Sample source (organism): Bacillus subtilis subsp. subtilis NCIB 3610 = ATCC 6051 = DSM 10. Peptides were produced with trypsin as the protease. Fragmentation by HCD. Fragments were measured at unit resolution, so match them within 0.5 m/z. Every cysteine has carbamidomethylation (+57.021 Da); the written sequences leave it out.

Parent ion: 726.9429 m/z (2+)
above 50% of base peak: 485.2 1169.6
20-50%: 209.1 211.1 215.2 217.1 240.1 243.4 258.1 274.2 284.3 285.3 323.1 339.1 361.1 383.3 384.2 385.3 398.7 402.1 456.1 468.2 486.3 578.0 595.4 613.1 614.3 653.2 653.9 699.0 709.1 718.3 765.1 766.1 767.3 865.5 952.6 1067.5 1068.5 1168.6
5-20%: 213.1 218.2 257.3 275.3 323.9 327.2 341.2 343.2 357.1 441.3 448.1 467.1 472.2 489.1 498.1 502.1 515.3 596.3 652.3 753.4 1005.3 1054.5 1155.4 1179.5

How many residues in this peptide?
It has 14 residues.

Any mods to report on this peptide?
No reportable modification.

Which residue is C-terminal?
That is lysine (K).

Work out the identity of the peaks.
y4+ at 485.2; y5+ +K at 613.1; y8+ +LII at 952.6; b2+ +SE at 217.1; b3+ +G at 274.2; b5+ +AG at 402.1; y2-NH3+ at 258.1; y5-H2O+ at 595.4; b4-H2O+ at 327.2; b5-H2O+ at 384.2; y4+ 13C at 486.3

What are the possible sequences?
{"SEGAGVLIIKPLQK": "99%"}

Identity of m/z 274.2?
The ion at m/z 274.2 is b3+, corresponding to the first 3 residues (SEG), charge 1+.

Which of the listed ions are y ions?
y4, y5 and y8.